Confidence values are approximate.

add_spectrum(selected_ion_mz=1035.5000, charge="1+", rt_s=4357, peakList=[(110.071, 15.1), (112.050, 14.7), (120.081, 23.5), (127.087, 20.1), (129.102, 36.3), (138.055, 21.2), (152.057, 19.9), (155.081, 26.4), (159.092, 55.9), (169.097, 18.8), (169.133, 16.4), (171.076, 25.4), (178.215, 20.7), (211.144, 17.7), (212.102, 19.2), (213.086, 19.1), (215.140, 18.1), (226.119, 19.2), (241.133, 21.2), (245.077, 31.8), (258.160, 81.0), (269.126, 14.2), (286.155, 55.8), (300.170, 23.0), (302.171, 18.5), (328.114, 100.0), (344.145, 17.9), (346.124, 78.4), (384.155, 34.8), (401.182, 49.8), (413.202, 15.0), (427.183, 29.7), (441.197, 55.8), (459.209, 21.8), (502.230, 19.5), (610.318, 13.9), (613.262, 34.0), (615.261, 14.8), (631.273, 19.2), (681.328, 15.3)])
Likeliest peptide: WVDETLSSV (confidence 0.85)
Backbone bonds with an ion: 3 of 8
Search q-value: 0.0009
Species: Homo sapiens
Order not shown by the fragments: W1-V2, E4-T5, L6-V9
Marked peaks: b2+ = 286.16, b3+ = 401.18, b5+ = 631.27, b5-H2O+ = 613.26, a2+ = 258.16, internal TLS = 302.17, internal DET-H2O = 328.11, internal VDE = 344.15, internal DET = 346.12, internal DETL = 459.21, immonium W = 159.09

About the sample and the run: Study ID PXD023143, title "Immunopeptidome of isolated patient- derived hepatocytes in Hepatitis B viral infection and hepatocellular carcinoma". Biological source: Homo sapiens. Take into account that no protease digestion was applied to these peptides. Precursors were fragmented using HCD; instrument: Orbitrap Fusion Lumos.